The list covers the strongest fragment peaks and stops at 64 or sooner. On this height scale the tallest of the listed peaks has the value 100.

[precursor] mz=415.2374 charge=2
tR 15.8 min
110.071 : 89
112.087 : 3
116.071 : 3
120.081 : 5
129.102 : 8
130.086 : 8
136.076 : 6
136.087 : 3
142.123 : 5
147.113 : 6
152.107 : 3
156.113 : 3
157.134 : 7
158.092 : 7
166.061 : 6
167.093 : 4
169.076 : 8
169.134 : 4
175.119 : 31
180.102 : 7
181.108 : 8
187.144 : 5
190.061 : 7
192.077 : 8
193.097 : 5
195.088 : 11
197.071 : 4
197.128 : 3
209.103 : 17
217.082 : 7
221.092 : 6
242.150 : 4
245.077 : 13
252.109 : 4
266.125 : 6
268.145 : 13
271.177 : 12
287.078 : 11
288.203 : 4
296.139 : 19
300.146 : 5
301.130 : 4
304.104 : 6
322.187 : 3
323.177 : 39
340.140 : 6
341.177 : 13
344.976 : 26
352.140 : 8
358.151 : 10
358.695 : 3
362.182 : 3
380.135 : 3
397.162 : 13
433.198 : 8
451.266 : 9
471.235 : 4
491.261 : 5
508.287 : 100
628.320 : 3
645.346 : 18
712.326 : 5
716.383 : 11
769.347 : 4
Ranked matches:
  IAHGYIR, probability 0.99
Mods: none
Chemical formula: C38H60N12O9
Bonds covered: 6 of 6
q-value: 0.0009
Protein: Tyrosinase copper-binding domain-containing protein (O3P69_015327, A0AAW0T520)
Residues: 317-323
Protein's organism: Scylla paramamosain
Measured neutral mass: 828.460 Da
Peptide ends: one end was not made by the enzyme
Order taken from the database: none
Interpreted peaks: 175.119 is y1 | 288.203 is y2 | 451.266 is y3 | 508.287 is y4 | 645.346 is y5 | 323.177 is y5^2+ | 716.383 is y6 | 358.695 is y6^2+ | 322.187 is b3 | 158.092 is y1-NH3 | 271.177 is y2-NH3 | 491.261 is y4-NH3 | 628.320 is y5-NH3 | 157.134 is a2 | 167.093 is internal-HG-CO | 181.108 is internal-AH-CO | 193.097 is internal-GY-CO | 195.088 is internal-HG | 209.103 is internal-AH | 221.092 is internal-GY | 266.125 is internal-AHG | 358.151 is internal-HGY | 471.235 is internal-HGYI | 110.071 is immonium H | 112.087 is immonium R-NH3 | 136.076 is immonium Y

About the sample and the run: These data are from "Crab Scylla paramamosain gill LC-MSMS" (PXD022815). The sample under study is from Scylla paramamosain. The enzyme used for digestion was trypsin. Instrument = Orbitrap Fusion Lumos; fragmentation = HCD.